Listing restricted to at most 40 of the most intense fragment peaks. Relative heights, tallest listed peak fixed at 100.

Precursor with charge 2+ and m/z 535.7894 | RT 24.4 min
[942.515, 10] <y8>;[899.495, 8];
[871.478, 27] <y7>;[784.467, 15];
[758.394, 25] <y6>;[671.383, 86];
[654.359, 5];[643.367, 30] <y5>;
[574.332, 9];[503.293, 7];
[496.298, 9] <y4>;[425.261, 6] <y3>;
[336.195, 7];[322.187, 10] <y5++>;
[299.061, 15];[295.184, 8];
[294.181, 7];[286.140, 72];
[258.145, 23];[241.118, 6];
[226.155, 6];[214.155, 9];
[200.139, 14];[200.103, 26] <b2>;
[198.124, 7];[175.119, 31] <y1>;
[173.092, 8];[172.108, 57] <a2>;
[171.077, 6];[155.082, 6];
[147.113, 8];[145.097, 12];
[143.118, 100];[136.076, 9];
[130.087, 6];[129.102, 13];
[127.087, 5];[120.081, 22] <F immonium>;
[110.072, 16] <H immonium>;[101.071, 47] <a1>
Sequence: (+57.02)-AALDFAHLR
Reliability: 80%
Precursor neutral mass: 1069.564 Da

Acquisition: The sample was prepared from Methylomonas sp. The sample: strain: DH-1; material: cells; medium: nitrate mineral salts medium with 20% methane. Peptides were produced with trypsin as the protease. Fragment spectra were generated by HCD and measured on Q Exactive Plus.